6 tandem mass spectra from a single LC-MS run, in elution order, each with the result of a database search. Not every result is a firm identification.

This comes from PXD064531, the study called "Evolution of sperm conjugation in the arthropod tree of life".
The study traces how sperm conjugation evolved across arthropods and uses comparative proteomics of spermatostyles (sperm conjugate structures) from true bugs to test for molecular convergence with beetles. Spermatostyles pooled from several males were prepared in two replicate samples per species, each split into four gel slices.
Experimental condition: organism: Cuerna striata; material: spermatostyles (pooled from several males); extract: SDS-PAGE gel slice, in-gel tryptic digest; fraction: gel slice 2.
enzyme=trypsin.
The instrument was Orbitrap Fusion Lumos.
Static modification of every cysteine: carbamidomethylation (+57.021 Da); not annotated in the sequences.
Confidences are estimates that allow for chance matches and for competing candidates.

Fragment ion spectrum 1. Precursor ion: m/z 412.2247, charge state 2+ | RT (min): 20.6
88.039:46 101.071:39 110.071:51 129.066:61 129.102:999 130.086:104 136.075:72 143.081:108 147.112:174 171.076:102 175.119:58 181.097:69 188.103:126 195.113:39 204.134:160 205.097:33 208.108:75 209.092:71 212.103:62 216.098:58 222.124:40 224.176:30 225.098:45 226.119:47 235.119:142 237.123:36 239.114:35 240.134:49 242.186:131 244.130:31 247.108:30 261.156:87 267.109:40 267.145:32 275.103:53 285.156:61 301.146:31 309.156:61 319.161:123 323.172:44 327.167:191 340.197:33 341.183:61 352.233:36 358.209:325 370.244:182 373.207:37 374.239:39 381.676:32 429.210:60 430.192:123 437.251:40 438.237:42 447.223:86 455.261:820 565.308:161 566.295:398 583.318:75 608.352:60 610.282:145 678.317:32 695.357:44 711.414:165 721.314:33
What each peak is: y1 +K = 147.112, y2 +N = 261.156, y3 +I = 374.239, y5 +PH = 608.352, b2 +NT = 216.098, y1-H2O = 129.102, y1-NH3 = 130.086, y2-NH3 = 244.130, a2 = 188.103, a3 = 285.156, H immonium = 110.071
First choice: NTPHINK (0.35)
Precursor neutral mass: 822.435 Da

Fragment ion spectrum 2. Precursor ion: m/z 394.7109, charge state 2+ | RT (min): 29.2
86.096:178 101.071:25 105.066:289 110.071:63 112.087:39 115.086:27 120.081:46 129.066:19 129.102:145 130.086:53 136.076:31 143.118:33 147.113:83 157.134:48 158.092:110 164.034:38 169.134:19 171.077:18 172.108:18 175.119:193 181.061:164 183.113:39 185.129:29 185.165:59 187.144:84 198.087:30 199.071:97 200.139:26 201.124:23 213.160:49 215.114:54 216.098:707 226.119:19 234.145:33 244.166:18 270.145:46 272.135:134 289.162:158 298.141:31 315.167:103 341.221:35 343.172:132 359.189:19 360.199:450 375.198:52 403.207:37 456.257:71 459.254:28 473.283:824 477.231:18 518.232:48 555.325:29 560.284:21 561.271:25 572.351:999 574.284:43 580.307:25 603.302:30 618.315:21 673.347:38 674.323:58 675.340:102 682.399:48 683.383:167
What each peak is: y1 +R = 175.119, y2 +N = 289.162, y3 +A = 360.199, b2 +QS = 216.098, b4++ +GR = 215.114, y1-NH3 = 158.092, y2-NH3 = 272.135, y3-NH3 = 343.172, b2-H2O = 198.087, b2-NH3 = 199.071, a1 = 101.071, R-NH3 immonium = 112.087
First choice: QSGRANR (0.35); TLDGPASK (0.25)
Precursor neutral mass: 787.407 Da

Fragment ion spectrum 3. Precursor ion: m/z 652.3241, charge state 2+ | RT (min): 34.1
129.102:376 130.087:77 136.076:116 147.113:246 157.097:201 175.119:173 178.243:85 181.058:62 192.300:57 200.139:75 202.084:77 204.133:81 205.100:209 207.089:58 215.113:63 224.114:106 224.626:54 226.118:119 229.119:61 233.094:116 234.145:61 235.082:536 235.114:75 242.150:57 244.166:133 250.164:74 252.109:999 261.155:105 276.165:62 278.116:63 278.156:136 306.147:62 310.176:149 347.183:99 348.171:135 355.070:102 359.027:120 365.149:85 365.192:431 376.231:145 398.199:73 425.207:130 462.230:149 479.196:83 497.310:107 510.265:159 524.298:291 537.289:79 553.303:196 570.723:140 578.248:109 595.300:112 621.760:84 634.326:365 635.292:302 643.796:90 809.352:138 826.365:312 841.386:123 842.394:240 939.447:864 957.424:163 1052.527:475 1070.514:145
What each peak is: y1 +K = 147.113, y2 +N = 261.155, y4 +NS = 462.230, y7 +SNY = 826.365, y8 +I = 939.447, y9 +I = 1052.527, y10++ +H = 595.300, b2 +NH = 252.109, b3 +I = 365.192, y1-H2O = 129.102, y1-NH3 = 130.087, b2-NH3 = 235.082, b3-H2O = 347.183, b3-NH3 = 348.171, a2 = 224.114, Y immonium = 136.076
First choice: NHIISNYNSNK (0.98)
Modifications: none; Backbone bonds with an ion: 7 of 10; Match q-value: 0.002; Precursor neutral mass: 1302.634 Da; Stretches of unproven order: S5-Y7, N8-S9
Likely interfering peptide: TMLDSSASPHEK, charge 2, m/z 651.80; its peaks: b2 = 233.094, y4 = 510.265, y8 = 842.394, y9 = 957.424, y10 = 1070.514

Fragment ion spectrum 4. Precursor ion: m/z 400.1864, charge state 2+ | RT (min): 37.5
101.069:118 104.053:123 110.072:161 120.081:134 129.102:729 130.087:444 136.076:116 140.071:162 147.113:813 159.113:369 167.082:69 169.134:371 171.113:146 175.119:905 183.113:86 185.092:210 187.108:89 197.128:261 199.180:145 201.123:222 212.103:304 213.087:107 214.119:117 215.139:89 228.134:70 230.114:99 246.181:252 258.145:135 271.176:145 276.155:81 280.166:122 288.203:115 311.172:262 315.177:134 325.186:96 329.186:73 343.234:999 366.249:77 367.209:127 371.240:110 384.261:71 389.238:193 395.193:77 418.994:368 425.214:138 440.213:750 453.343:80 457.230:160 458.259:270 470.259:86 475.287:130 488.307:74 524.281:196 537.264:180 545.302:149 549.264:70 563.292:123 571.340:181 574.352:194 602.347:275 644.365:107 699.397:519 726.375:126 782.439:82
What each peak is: nothing assigned
First choice: unknown
Precursor neutral mass: 798.358 Da

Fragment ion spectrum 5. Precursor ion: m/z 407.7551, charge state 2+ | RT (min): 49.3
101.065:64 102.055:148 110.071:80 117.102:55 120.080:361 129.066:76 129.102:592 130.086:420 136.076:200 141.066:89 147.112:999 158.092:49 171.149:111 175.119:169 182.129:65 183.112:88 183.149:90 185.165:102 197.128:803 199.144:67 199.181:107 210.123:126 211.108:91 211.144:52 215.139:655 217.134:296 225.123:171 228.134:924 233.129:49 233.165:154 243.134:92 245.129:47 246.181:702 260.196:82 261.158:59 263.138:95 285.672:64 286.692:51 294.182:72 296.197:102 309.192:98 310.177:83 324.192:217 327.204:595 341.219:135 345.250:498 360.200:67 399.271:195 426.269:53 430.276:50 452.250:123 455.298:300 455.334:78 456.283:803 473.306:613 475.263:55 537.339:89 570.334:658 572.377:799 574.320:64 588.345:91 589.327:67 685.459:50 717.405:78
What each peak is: y1 +K = 147.112, y2 +V = 246.181, y3 +V = 345.250, y4 +Q = 473.306, y5 +V = 572.377, y5++ = 286.692, y6 +L = 685.459, b2 +EL = 243.134, y1-H2O = 129.102, y1-NH3 = 130.086, y4-H2O = 455.298, y4-NH3 = 456.283, b2-H2O = 225.123, b3-H2O = 324.192, b4-H2O = 452.250, a1 = 102.055, a2 = 215.139, internal VV-CO = 171.149, internal VV = 199.144, internal VQ = 228.134, internal VQV = 327.204, internal LVQ = 341.219, internal VQVV = 426.269
First choice: ELVQVVK (0.95)
Modifications: none; Backbone bonds with an ion: 6 of 6; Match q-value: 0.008; Precursor neutral mass: 813.496 Da; Stretches of unproven order: none

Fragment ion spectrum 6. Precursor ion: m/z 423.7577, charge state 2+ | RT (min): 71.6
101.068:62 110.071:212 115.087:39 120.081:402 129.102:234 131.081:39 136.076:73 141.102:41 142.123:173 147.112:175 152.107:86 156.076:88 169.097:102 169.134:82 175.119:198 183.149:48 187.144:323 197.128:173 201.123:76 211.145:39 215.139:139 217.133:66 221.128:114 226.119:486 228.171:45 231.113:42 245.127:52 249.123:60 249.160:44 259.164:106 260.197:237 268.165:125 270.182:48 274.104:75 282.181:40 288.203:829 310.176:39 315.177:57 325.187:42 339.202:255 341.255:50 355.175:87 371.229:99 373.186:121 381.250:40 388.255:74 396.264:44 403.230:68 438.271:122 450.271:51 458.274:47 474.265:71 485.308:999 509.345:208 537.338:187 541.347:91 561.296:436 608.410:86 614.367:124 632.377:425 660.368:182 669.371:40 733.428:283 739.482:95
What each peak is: y1 +K = 147.112, y2 +L = 260.197, y3 +Q = 388.255, y4 +P = 485.308, y5 +F = 632.377, y6 +T = 733.428, b2 +LT = 215.139, y1-H2O = 129.102, y3-NH3 = 371.229, b2-H2O = 197.128, a2 = 187.144, internal PQL = 339.202, internal FPQ = 373.186, F immonium = 120.081
First choice: LTFPQLK (0.95)
Modifications: none; Backbone bonds with an ion: 6 of 6; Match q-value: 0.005; Precursor neutral mass: 845.501 Da; Stretches of unproven order: none